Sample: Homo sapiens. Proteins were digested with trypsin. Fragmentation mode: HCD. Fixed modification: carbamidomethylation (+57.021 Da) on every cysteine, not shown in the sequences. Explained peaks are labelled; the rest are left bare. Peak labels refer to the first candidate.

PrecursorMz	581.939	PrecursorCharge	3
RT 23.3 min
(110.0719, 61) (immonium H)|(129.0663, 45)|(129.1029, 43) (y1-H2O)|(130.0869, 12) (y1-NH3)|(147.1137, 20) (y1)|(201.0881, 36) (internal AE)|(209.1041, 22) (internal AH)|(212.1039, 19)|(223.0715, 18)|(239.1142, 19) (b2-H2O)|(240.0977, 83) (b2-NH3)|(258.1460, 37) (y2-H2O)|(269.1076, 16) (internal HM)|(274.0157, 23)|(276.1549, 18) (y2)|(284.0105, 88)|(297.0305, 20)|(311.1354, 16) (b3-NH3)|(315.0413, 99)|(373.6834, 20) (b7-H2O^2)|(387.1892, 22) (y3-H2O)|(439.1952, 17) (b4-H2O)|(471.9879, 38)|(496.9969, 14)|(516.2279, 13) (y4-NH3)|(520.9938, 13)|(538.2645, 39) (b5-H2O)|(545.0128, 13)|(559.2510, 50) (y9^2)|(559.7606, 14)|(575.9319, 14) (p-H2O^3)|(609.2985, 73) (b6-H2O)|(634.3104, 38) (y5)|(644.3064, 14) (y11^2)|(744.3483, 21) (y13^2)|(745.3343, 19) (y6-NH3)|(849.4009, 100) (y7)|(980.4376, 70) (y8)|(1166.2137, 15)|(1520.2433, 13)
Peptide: QQAEVAHMSQTQEEK
Match confidence: confident, 99%
Theoretical neutral mass: 1742.7894 Da | Matched intensity: 67% | Bonds covered: 8 of 14 | From protein: Phakinin (BFSP2, Q13515) | Protein positions: 298-312 | Precursor neutral mass: 1742.795 Da